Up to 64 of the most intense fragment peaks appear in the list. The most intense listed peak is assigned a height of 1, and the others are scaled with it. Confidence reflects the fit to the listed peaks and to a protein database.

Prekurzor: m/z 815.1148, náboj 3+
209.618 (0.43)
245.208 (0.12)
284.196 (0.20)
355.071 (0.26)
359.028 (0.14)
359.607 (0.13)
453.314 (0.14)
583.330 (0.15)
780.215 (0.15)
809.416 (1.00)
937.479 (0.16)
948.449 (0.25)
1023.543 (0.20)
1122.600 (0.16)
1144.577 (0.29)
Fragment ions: 284.196 = b3 | 583.330 = y5 | 809.416 = y7 | 937.479 = y8 | 1023.543 = b10 | 1122.600 = b11
Proposed sequence: AVIITDSSHVVLSAIQPETVAHR (90%)
Modified residues: none | Calculated monoisotopic mass: 2442.3231 Da | Error: -0.2 ppm | Matched intensity: 49% | Cleavages seen: 6 of 22 | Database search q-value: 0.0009 | Precursor neutral mass: 2442.323 Da | Residues whose order the peaks leave open: A1-I3, I4-V10, L12-I15, P17-E18, T19-R23

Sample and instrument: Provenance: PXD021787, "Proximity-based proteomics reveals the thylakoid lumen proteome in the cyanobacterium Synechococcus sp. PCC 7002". Organisms in this study: Synechococcus sp. and Picosynechococcus sp. PCC 7002. The sample: strain: PCC 7002; material: cells; medium: A+ medium, 37 °C, continuous light; treatment: biotin-phenol 2.5 mM 30 min then H2O2 10 mM 1 min (APEX2 labelling); extract: streptavidin enrichment of biotinylated proteins, on-bead trypsin digest. Proteolysis: trypsin. Which instrument? Q Exactive HF-X. Multiply charged fragments may be listed at their singly charged m/z, since the data were charge-deconvoluted.